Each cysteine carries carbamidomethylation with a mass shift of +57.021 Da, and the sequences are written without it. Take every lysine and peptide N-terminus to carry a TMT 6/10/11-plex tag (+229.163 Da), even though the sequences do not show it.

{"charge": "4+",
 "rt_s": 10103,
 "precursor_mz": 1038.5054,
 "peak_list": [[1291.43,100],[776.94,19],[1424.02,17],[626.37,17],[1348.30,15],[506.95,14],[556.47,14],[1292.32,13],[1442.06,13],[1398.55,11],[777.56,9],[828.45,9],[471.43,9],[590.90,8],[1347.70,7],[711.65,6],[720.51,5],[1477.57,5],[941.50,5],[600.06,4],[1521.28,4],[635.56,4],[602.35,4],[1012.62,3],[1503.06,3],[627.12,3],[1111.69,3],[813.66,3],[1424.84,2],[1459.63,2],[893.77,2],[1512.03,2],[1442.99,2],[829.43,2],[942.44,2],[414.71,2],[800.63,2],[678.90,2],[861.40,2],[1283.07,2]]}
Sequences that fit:
- EENPEIAVSASTIPEQIQSLSVHDSQGPPNANEDYR, probability 0.90
Precursor mass error: -0.1 ppm | Matched intensity: 56% | Bond coverage: 9 of 35 | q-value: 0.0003 | Protein: STE20/SPS1-related proline-alanine-rich protein kinase (STK39, Q9UEW8) | Protein positions: 410-445 | Protein's organism: Homo sapiens | Measured neutral mass: 4149.992 Da
Identified fragments:
1291.43  y23²⁺
506.95  b7²⁺
556.47  b8²⁺
1442.06  y26²⁺
1398.55  y25²⁺
828.45  b5
471.43  b6²⁺
1477.57  y27²⁺
941.50  b6
635.56  b10²⁺
602.35  b3
1012.62  b7
1111.69  b8
829.43  b5 iso1
942.44  b6 iso1

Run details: Species of origin: Homo sapiens. Conditions of this sample: run type: fraction series; strain: Jurkat; material: cells; health: T-cell acute lymphoblastic leukemia cell line; time: 4 hours; tmt channels: vehicle (DMSO) x3, ALV1 1 µM, ALV2 1 µM; fraction: 13. Enzyme: trypsin. Mass spectrometer: Orbitrap Fusion Lumos. Fragmentation method: CID. Fragments were measured at unit resolution, so match them within 0.5 m/z.